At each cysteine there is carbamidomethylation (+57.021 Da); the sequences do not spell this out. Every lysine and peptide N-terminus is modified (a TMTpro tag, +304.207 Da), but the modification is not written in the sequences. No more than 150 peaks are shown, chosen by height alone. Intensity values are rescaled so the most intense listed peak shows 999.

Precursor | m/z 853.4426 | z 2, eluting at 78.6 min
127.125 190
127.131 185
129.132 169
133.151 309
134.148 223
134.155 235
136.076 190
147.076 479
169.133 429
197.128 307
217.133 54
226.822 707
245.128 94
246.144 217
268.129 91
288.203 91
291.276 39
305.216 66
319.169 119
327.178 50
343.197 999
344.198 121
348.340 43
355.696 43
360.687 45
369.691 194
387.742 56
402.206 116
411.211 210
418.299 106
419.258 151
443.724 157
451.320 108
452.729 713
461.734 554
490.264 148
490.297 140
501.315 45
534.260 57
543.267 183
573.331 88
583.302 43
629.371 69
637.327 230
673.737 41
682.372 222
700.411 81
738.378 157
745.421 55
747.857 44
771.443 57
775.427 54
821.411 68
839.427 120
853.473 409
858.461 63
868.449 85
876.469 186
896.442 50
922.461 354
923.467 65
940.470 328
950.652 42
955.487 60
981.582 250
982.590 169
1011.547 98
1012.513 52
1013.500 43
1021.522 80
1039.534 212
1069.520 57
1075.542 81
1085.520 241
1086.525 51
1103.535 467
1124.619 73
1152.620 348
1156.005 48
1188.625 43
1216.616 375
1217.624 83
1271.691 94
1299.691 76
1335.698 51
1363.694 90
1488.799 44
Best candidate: NAM[+15.9949]TTTYLFPVQ (99%)
Explained intensity: 52%; Cleavages seen: 11 of 11; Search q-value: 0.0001; Protein match: AraC effector-binding domain-containing protein (Bd2765, Q6MJL0); Residues: 167-178; Observed mass: 1704.871 Da
Identified fragments:
y(3) 343.197
y(1) 147.076
b(7) 1103.535
b(8) 1216.616
b(6)-18 922.461
b(8)-64 1152.620
b(6) 940.470
reporter 133.151
b(7)-18 1085.520
reporter 134.155
b(3) 637.327
reporter 134.148
y(2) 246.144
b(7)-64 1039.534
reporter 127.125
Imm-Y 136.076
b(6)-64 876.469
reporter 127.131
reporter 129.132
b(4) 738.378
b(1) 419.258
y(4) 490.264
b(2) 490.297
int. FPV 344.198
b(5) 839.427
b(9) 1363.694
b(3)-64 573.331
b(8) isotope 1217.624
a(7) 1075.542
b(9)-64 1299.691
b(5)-18 821.411
cleaved tag 305.216
b(6)-18 isotope 923.467
b(5)-64 775.427
a(9) 1335.698
b(7)-18 isotope 1086.525
a(8) 1188.625

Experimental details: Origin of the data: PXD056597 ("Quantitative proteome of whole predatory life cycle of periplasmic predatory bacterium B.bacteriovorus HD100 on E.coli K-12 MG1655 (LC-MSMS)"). Material from Bdellovibrio bacteriovorus HD100 was analysed. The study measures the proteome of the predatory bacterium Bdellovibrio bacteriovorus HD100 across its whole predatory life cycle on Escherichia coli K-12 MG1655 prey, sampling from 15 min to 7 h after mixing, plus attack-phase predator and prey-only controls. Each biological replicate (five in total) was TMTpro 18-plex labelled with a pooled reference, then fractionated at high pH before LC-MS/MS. Sample details: strain: HD100 and K-12 MG1655; material: cell pellet; genotype: wild type; medium: Ca/HEPES buffer. Cleavage enzyme: trypsin. MS used: Orbitrap Fusion Lumos.